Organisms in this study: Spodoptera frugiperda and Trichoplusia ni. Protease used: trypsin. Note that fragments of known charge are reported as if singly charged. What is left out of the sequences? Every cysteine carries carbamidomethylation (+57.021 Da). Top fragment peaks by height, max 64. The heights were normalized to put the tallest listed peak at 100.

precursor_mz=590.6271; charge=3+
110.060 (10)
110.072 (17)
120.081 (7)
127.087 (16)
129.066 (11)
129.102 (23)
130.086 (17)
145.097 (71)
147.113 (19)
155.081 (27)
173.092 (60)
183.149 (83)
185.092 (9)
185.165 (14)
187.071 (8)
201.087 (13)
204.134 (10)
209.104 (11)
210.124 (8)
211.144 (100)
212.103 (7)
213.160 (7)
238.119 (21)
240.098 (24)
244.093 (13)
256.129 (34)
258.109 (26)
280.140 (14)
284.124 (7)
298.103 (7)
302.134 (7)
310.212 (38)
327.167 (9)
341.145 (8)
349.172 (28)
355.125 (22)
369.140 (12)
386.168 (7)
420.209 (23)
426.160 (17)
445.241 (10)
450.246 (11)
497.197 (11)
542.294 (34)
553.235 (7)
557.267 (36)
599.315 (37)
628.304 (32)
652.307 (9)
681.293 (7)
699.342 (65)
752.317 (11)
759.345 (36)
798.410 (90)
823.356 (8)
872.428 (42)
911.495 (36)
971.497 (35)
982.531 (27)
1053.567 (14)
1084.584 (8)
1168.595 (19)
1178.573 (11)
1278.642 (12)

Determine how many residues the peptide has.
18 amino acid residues.

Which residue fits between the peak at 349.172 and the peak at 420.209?
The observed gap, 71.037, agrees with the residue mass of alanine (A), 71.037.

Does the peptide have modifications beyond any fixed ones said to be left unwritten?
No.

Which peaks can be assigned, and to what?
immonium H at 110.072; y1-H2O at 129.102; y1-NH3 at 130.086; a2 at 145.097; y1 at 147.113; b2-H2O at 155.081; b2 at 173.092; int. IV-CO at 185.165; int. DA at 187.071; int. AE at 201.087; int. AH at 209.104; int. IV at 213.160; int. EQ-H2O at 240.098; int. QD at 244.093; b3-H2O at 256.129; int. EQ at 258.109; int. AAH at 280.140; int. TAE-H2O at 284.124; int. TAE at 302.134; b4-H2O at 327.167; y3 at 349.172; int. QDAA at 386.168; y4 at 420.209; y5 at 557.267; y6 at 628.304; y7 at 699.342; y8 at 798.410; y9 at 911.495; y10 at 982.531; y11 at 1053.567; y12 at 1168.595; y13-H2O at 1278.642

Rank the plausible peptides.
ATTAEQDAAIVAAHASDK
Confidence: 0.99
Other contenders: none in contention

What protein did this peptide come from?
SFRICE_020238 (LOC118278970, A0A2H1V0T4, Spodoptera frugiperda), residues 61 to 78.